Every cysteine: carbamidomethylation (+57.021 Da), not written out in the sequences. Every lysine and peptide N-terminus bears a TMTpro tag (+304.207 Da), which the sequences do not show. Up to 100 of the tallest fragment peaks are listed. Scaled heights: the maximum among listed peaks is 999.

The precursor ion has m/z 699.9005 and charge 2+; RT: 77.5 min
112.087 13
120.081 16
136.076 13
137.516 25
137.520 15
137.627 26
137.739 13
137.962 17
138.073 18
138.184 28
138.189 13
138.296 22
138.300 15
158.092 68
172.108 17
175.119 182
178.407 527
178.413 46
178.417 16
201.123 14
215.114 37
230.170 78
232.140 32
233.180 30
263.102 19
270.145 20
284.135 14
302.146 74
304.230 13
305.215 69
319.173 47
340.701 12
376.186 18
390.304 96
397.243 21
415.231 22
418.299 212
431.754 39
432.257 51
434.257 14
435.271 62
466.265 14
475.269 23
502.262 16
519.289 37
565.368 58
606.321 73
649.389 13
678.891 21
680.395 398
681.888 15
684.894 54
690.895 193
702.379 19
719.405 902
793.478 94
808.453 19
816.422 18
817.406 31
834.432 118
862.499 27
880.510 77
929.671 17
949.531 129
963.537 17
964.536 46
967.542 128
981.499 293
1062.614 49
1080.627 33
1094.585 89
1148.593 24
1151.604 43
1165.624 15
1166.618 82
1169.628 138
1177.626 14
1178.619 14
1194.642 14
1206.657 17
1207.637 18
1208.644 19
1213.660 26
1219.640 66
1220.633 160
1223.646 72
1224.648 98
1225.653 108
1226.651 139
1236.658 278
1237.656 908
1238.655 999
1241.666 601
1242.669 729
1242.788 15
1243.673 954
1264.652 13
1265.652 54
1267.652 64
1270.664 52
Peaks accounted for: 175.12 -> y(1); 232.14 -> y(2); 319.17 -> y(3); 432.26 -> y(4); 519.29 -> y(5); 606.32 -> y(6); 719.41 -> y(7); 834.43 -> y(8); 981.50 -> y(9); 418.30 -> b(1); 565.37 -> b(2); 680.40 -> b(3); 793.48 -> b(4); 880.51 -> b(5); 967.54 -> b(6); 1080.63 -> b(7); 158.09 -> y(1)-NH3; 215.11 -> y(2)-NH3; 302.15 -> y(3)-NH3; 415.23 -> y(4)-NH3; 502.26 -> y(5)-NH3; 702.38 -> y(7)-NH3; 816.42 -> y(8)-H2O; 817.41 -> y(8)-NH3; 862.50 -> b(5)-H2O; 949.53 -> b(6)-H2O; 1062.61 -> b(7)-H2O; 390.30 -> a(1); 690.90 -> p-H2O++; 376.19 -> int(FDL); 112.09 -> imm(R-NH3); 120.08 -> imm(F); 305.22 -> tag ion
Peptide candidates:
1. LFDLSSLSGR - 99%
Molecular formula: C56[13C]7H104N14[15N]2O19 | Calculated mass: 1397.7839 Da | Precursor error: +1.8 ppm | Explained intensity: 33% | Bonds covered: 9 of 9 | Taxon: Homo sapiens | Neutral mass: 1397.786 Da | Termini: one end was not made by the enzyme | Order not shown by the fragments: none

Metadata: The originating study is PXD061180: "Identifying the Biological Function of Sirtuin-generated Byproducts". Sample source (organism): Homo sapiens. Recorded for this sample: strain: HCT116; material: cell lysate; extract: soluble fraction after 48-58 °C heat gradient; multiplexed treatments: water control, O-acetyl-ADP-ribose, ADP-ribose, nicotinamide, NAD, AMP (1 mM each). Proteins were cut into peptides with trypsin. Setup: Orbitrap Fusion Lumos, HCD.